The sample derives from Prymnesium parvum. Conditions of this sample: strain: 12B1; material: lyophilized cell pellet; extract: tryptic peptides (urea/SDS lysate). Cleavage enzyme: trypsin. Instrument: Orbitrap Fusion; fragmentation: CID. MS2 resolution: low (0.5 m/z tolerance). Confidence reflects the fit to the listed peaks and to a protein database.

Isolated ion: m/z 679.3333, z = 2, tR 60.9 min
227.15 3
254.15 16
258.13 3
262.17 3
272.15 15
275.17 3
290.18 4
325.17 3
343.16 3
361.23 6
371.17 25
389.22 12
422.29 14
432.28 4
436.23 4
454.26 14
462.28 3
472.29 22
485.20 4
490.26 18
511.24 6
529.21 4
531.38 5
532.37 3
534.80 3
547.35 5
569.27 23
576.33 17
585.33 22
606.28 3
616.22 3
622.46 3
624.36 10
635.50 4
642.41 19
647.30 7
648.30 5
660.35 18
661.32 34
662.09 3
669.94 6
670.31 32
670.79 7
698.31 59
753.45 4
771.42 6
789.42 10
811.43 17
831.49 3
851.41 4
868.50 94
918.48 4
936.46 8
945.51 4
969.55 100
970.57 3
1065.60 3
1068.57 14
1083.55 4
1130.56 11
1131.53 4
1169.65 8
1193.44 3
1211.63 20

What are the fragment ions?
969.55,y8
868.50,y7
698.31,y5
670.31,parent-18^2+
371.17,b4-18
569.27,y4
585.33,y10^2+
472.29,b5-18
1211.63,b11
642.41,b7-18
660.35,b7
490.26,b5
576.33,y10-18^2+
811.43,y6
272.15,b3-18
422.29,y3
1068.57,y9
389.22,b4
789.42,b8
936.46,b9
1169.65,y10
771.42,b8-18
361.23,a4
547.35,b6
1083.55,b10
851.41,y7-17
290.18,b3
529.21,b6-18
918.48,b9-18
970.57,y8 M+1
1065.60,b10-18
275.17,y2
462.28,a5
258.13,y2-17
262.17,a3
534.80,y9^2+

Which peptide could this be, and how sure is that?
STTVTGIEM[Oxidation]FQK
Confidence in the match: 0.99

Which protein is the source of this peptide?
Elongation factor Tu (tufA, B7FC96), residues 175 to 186.

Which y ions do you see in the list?
y2, y3, y4, y5, y6, y7, y8, y9 and y10.

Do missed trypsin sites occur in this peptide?
No site was missed.